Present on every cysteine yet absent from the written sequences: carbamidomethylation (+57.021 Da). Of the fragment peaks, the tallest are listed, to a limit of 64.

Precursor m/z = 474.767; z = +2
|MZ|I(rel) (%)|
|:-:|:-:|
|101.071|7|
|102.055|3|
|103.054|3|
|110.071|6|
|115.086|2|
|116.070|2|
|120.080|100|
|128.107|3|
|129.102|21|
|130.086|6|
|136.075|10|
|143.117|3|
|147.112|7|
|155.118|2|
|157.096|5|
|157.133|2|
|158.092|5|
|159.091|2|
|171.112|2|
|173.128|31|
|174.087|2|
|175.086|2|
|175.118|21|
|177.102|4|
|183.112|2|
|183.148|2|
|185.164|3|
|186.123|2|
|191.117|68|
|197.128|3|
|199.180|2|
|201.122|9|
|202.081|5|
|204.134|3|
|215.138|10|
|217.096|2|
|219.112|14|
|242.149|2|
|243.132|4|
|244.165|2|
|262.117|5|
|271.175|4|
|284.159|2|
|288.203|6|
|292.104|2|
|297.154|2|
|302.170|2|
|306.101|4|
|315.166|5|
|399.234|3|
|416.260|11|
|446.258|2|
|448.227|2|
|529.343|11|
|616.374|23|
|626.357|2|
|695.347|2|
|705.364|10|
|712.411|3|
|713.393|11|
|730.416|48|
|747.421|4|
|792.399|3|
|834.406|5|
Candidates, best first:
- AFNSLQIR [0.99]
Monoisotopic mass: 947.5189 Da
Intensity explained: 72%
Observed mass: 947.519 Da
Order taken from the database: A1-F2
Annotation: y1+ (175.12) | y2+ (288.20) | y3+ (416.26) | y4+ (529.34) | y5+ (616.37) | y6+ (730.42) | b2+ (219.11) | y1-NH3+ (158.09) | y2-NH3+ (271.18) | y3-NH3+ (399.23) | y6-H2O+ (712.41) | y6-NH3+ (713.39) | a2+ (191.12) | SL-CO internal (173.13) | NS-CO internal (174.09) | SL-H2O internal (183.11) | SL internal (201.12) | NS internal (202.08) | LQ internal (242.15) | FN internal (262.12) | NSL-H2O internal (297.15) | NSL internal (315.17) | immonium Q (101.07) | immonium F (120.08)

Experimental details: Digest: trypsin. How were the spectra acquired? On Q Exactive, using HCD.